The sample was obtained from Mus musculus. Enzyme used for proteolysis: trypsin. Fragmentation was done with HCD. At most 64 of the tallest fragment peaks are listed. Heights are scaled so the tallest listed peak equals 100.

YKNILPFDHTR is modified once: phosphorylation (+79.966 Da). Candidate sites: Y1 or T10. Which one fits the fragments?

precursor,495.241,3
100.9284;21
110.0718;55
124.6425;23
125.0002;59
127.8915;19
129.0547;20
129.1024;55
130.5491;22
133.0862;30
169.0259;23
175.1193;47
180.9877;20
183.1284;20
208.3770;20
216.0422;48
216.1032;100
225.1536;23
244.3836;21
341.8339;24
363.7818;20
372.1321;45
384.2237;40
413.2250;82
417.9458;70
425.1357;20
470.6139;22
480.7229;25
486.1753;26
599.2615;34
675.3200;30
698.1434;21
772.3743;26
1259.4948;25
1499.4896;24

The modification is on Y1: Y(ph)KNILPFDHTR. Judged by b2 at 372.1321, y3 at 413.2250 and b4 at 599.2615, the fit is to Y1 and not to T10.

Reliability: 0.99
Marked peaks: 110.0718 = H immonium | 175.1193 = y1 | 216.0422 = a1 | 372.1321 = b2 | 413.2250 = y3 | 486.1753 = b3 | 599.2615 = b4 | 675.3200 = y5 | 772.3743 = y6